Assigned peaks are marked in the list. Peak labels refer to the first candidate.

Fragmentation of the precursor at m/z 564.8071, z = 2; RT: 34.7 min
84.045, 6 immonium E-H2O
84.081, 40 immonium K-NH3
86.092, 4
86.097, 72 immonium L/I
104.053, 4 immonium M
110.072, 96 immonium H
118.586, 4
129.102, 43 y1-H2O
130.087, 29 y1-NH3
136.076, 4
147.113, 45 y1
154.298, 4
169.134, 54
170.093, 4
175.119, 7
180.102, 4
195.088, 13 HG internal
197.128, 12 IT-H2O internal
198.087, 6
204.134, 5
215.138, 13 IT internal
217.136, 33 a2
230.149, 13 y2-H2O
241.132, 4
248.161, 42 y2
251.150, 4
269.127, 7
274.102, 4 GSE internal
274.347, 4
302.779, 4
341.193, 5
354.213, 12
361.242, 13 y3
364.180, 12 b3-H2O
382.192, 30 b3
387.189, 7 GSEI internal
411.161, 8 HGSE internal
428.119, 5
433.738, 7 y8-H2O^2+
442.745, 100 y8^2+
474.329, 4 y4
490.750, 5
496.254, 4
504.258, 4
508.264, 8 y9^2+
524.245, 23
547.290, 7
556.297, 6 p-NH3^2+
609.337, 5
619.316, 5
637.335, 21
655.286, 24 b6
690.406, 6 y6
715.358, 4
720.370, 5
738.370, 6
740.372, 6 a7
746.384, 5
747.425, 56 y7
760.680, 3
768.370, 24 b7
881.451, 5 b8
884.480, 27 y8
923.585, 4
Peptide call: LMHGSEIITK
Estimated confidence: firm
Next best: none
PTMs: none; Calculated monoisotopic mass: 1127.6009 Da; Intensity explained: 77%; Bonds covered: 8 of 9; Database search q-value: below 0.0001; Protein: Large ribosomal subunit protein mL45 (mRpL45, Q9VCX3); Measured neutral mass: 1127.600 Da

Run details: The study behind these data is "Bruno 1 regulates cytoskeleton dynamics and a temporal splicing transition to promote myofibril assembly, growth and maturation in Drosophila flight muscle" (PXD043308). The specimen is from Drosophila melanogaster. Sample details: material: flight muscle. Digest: trypsin. How were the spectra acquired? On Q Exactive HF, using HCD.